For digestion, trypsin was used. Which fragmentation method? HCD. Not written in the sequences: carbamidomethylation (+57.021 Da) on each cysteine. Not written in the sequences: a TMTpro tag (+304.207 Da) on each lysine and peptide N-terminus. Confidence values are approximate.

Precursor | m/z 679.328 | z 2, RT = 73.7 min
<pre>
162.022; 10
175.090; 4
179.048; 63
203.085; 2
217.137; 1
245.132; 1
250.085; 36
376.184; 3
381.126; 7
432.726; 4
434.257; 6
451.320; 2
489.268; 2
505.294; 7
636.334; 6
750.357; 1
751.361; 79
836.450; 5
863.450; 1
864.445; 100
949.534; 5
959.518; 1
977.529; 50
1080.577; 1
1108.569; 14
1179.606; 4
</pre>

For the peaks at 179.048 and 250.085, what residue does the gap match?
That is a gap of 71.037, so it matches alanine (A) (residue mass 71.037).

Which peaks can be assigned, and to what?
y1	179.048
y2	250.085
y3	381.126
b1	434.257
b2	505.294
b3	636.334
b4	751.361
b5	864.445
b6	977.529
b7	1108.569
b8	1179.606
b6-18	959.518
a5	836.450
a6	949.534
a7	1080.577
internal-AM-28	175.090
internal-AM	203.085
internal-IM-28	217.137
internal-IM	245.132

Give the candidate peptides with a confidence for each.
EAMDLIMAC [0.99]

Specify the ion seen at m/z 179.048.
The ion y1 accounts for m/z 179.048: the last residue (C), charge 1+.

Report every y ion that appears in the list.
y1, y2 and y3.

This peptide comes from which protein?
Exportin-5 (Xpo5, Q924C1), residues 968 to 976.